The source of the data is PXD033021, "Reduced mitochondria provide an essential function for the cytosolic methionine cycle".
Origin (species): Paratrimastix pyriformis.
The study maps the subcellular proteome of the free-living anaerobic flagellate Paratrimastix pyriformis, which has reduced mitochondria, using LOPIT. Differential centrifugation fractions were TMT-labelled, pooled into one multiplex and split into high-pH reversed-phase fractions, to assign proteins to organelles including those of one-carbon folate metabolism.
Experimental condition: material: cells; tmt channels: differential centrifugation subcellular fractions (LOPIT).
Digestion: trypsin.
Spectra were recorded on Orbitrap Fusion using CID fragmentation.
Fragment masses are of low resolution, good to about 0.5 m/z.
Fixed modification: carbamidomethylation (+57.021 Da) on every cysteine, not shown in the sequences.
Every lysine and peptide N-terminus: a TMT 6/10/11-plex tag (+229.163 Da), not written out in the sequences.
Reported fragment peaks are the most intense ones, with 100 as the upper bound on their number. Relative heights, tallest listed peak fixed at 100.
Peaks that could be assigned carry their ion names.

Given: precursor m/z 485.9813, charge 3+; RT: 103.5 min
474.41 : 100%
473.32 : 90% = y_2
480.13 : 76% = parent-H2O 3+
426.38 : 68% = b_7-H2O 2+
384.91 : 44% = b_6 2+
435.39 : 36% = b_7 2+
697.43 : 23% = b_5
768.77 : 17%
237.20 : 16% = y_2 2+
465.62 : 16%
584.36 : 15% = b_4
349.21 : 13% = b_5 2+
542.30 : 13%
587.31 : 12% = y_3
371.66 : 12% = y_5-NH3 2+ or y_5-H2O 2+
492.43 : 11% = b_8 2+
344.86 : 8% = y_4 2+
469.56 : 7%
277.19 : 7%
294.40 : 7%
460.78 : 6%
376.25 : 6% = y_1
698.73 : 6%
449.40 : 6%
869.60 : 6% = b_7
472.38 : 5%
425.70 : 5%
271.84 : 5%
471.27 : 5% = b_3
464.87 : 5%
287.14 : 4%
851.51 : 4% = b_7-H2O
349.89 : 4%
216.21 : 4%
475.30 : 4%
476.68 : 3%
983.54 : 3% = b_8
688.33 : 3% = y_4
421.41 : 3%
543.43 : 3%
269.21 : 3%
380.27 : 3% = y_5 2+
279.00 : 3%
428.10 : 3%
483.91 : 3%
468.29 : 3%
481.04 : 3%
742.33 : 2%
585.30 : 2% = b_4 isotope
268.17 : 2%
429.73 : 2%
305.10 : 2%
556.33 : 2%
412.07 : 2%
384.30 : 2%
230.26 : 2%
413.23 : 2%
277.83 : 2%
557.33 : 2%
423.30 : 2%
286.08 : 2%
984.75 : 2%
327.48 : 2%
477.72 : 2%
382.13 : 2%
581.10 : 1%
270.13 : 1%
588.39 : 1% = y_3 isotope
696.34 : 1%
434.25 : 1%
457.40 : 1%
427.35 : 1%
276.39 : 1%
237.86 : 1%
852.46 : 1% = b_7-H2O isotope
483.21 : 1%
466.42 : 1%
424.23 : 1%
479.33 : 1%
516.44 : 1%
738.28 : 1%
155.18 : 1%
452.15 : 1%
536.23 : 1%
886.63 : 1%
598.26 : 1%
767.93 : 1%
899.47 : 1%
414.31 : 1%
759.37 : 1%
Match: ALGLLATNPK
Probability correct: 99%
Runners-up: none in contention
Chemical formula: C61[13C]8H120N14[15N]2O17
Backbone bonds with an ion: 7 of 9
Protein: alkaline phosphatase (PAPYR_6924, A0ABQ8UGM5)
Taxon: Paratrimastix pyriformis
Neutral mass: 1454.922 Da
Order not fixed by the main ion series: A1-G3